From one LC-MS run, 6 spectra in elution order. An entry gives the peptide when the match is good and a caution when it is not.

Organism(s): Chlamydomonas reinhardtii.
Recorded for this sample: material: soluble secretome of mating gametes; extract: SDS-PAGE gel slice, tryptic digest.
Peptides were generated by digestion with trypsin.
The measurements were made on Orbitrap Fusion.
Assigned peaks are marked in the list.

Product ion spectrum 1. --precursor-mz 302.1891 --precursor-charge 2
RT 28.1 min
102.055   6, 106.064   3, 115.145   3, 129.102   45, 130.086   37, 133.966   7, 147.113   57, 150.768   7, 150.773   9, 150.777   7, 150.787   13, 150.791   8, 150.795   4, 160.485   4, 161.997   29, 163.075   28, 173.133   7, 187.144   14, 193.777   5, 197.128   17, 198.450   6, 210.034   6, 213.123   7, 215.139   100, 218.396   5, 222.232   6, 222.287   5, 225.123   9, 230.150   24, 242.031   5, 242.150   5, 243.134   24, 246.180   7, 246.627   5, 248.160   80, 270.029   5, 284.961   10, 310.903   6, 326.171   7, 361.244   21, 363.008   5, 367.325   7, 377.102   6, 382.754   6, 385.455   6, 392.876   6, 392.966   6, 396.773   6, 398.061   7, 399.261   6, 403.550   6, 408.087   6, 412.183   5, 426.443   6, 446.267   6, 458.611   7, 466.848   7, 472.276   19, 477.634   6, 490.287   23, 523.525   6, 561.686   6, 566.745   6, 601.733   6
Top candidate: none found
Observed mass: 602.364 Da

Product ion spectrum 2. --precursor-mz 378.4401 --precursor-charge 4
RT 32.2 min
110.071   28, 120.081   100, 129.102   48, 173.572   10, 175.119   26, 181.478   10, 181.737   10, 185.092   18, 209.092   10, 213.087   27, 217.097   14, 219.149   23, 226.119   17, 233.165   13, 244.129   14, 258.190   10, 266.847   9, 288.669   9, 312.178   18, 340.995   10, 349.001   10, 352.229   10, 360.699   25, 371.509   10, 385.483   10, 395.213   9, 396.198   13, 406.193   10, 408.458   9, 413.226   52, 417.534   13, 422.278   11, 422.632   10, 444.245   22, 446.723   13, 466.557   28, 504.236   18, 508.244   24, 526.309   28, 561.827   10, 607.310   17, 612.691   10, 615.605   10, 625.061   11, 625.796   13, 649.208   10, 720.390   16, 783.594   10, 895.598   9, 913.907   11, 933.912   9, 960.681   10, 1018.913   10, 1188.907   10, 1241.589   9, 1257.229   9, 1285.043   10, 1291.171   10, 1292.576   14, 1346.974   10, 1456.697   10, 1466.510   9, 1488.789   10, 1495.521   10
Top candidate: unknown
Observed mass: 1509.731 Da

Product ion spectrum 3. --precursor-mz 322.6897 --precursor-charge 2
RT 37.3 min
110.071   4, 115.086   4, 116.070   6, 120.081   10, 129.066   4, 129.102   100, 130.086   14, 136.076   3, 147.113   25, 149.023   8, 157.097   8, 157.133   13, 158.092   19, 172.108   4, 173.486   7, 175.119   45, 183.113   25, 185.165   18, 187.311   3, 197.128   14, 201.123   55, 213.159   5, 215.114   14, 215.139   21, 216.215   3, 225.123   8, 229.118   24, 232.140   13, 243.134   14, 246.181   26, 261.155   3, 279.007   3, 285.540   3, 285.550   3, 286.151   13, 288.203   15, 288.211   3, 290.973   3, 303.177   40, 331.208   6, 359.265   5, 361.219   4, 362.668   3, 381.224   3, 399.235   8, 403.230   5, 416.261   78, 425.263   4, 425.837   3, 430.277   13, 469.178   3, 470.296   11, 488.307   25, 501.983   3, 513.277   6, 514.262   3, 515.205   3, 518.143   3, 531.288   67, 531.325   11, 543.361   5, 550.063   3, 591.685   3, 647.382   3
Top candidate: not identified
Observed mass: 643.365 Da

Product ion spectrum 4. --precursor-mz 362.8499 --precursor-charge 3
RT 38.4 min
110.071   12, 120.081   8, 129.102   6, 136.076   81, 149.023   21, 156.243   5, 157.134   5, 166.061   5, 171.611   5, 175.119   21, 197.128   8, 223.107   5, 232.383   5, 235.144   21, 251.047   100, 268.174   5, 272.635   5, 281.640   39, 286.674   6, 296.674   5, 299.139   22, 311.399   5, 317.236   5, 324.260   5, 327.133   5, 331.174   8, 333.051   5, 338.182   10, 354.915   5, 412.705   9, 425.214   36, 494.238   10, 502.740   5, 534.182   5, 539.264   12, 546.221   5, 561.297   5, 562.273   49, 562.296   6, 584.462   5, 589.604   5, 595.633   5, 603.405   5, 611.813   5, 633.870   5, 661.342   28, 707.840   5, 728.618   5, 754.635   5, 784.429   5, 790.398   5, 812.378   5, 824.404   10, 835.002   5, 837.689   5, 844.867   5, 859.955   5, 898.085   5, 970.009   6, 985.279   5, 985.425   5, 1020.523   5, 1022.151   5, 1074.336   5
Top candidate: no peptide assigned
Observed mass: 1085.528 Da

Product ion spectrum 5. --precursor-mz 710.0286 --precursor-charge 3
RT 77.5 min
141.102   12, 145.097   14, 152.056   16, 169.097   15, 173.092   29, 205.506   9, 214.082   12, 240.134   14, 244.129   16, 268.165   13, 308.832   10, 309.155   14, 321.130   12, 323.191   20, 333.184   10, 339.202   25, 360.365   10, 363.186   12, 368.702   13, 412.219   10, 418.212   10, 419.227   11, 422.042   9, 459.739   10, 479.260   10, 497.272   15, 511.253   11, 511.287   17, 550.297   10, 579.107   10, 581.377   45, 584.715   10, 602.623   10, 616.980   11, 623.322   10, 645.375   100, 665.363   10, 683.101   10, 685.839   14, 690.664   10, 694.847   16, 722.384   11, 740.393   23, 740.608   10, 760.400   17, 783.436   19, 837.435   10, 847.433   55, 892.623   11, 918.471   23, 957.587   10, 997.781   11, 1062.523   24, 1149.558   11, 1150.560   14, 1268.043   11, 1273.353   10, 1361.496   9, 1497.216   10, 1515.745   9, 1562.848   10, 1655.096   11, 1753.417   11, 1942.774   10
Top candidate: not identified
Observed mass: 2127.064 Da

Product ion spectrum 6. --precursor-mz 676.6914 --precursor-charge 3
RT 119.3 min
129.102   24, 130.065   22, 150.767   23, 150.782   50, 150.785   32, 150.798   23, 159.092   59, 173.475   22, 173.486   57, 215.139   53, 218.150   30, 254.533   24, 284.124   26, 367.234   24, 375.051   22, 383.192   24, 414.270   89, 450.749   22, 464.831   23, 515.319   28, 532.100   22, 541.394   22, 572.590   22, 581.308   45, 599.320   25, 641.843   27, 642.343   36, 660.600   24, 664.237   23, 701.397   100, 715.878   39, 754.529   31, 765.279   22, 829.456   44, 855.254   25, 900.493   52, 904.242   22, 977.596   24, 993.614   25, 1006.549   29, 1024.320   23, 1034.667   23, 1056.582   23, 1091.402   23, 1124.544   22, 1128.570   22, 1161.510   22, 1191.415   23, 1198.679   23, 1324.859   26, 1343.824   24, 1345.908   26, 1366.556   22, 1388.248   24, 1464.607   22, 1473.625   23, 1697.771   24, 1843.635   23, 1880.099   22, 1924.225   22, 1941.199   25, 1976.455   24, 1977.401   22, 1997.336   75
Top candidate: unknown
Observed mass: 2027.052 Da